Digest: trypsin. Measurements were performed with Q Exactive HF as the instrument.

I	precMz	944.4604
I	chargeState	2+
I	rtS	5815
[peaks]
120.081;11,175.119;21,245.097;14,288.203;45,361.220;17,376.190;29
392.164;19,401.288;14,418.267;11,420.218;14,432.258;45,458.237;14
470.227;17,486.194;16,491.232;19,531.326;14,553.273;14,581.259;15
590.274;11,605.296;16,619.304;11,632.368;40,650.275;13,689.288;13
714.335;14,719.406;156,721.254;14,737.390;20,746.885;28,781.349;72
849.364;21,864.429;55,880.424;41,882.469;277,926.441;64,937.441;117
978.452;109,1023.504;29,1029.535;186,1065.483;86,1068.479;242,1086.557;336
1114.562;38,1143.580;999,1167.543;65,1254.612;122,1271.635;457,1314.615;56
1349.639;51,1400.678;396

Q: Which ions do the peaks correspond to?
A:
  175.119 y1
  361.220 y3
  432.258 y4
  531.326 y5
  632.368 y6
  719.406 y7
  882.469 y8
  1029.535 y9
  1086.557 y10
  1143.580 y11
  1271.635 y12
  1400.678 y13
  1254.612 y12-NH3
  470.227 b5-H2O
  120.081 imm(F)

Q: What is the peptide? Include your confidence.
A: LTGSEEQGGFYSTVASVR
P(correct): 0.99
Runners-up: -
Further peaks fit a co-eluting peptide: DDTPM[Oxidation]FVMGVNNDQYK (2+), giving y6 781.349, y8 937.441, y9 1068.479, y10 1167.543, y11 1314.615